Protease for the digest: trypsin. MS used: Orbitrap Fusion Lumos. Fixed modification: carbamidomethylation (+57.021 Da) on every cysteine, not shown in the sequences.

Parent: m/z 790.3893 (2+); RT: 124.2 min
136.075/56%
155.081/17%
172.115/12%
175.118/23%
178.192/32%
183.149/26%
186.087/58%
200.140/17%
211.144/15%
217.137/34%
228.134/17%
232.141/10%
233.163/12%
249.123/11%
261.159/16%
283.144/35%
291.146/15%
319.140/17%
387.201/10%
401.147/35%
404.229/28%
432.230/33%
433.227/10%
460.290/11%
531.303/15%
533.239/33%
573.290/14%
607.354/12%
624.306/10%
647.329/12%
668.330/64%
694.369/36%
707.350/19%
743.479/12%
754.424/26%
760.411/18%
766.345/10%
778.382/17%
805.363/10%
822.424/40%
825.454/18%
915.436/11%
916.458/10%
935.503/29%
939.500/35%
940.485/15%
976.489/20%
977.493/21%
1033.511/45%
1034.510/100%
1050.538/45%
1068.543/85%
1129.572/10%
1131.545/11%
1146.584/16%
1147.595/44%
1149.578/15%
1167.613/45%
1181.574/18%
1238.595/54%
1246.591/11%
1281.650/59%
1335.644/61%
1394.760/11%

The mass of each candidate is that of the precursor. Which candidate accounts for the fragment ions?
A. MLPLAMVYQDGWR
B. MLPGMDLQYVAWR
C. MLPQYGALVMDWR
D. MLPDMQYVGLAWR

The answer is B. The number of matched b and y ions is 5 for A, 11 for B, 4 for C and 5 for D.

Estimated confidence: 99%
Ions assigned:
mz,ion
175.118,y1+
432.230,y3+
531.303,y4+
694.369,y5+
822.424,y6+
935.503,y7+
1050.538,y8+
1181.574,y9+
1238.595,y10+
1335.644,y11+
668.330,y11++
1033.511,y8-NH3+
217.137,a2+
401.147,int(PGMD)
136.075,imm(Y)